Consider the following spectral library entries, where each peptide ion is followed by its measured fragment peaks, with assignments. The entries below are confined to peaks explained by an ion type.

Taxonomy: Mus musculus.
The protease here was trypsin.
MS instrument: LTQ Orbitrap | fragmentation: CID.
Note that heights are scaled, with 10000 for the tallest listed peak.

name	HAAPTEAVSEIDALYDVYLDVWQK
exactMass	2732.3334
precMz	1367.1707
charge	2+
m/z	intensité	attribution
461.249	1475	y3
560.317	3579	y4
675.343	1794	y5
777.386	2637	b8
788.427	2296	y6
951.488	6782	y7
993.458	1948	b10
1050.556	6963	y8
1106.540	4636	b11
1165.581	5342	y9
1221.568	9546	b12
1263.118	1193	y22²⁺
1263.621	2230	y22²⁺ M+1
1292.603	3154	b13
1328.644	7500	y10
1405.687	6338	b14
1441.731	2593	y11
1512.763	10000	y12
1568.746	3259	b15
1627.788	4829	y13
1683.772	5156	b16
1740.874	3142	y14
1782.841	5034	b17
1945.898	2136	b18
1956.943	4148	y16
Confidence: secure